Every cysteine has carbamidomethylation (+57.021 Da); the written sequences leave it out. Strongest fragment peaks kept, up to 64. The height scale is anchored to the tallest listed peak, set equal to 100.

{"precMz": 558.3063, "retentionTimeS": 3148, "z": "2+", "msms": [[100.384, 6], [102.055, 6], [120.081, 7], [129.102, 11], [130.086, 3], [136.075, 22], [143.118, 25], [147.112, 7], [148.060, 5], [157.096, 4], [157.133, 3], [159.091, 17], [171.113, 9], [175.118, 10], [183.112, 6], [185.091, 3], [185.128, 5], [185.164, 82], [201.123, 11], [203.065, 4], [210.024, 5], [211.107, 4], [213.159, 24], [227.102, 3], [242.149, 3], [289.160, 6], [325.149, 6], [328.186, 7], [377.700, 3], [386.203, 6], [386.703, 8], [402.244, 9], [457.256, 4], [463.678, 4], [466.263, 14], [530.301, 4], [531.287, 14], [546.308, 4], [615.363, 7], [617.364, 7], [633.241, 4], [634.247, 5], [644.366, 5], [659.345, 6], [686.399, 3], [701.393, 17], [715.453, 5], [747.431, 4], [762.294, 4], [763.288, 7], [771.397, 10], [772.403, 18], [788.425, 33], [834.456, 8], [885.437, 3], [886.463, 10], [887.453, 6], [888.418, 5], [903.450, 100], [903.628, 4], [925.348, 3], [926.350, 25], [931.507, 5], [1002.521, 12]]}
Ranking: {"LVDSGIEINR": "99%"}
Modified residues: none | Theoretical neutral mass: 1114.5982 Da | Precursor mass error: -0.2 ppm | Bond coverage: 9 of 9 | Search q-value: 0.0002 | Order taken from the database: none
Assigned peaks:
| m/z | ion |
|---|---|
| 102.055 | imm E |
| 143.118 | internal GI-CO |
| 171.113 | internal GI |
| 175.118 | y1 |
| 185.164 | a2 |
| 203.065 | internal DS |
| 213.159 | b2 |
| 289.160 | y2 |
| 328.186 | b3 |
| 386.203 | y7-NH3++ |
| 402.244 | y3 |
| 531.287 | y4 |
| 644.366 | y5 |
| 701.393 | y6 |
| 771.397 | y7-NH3 |
| 788.425 | y7 |
| 885.437 | y8-H2O |
| 903.450 | y8 |
| 1002.521 | y9 |

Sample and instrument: The sample was sourced from Marchantia polymorpha. The sample: run type: fraction series; material: thallus with rhizoids; pooled conditions: Tak-1, Tak-2, Mpfer-1, Mpmri-1; extract: strong cation exchange fractionation; fraction: SCX fraction 6. The digest was prepared with trypsin. Tandem mass spectra were obtained on Q Exactive Plus by means of HCD fragmentation.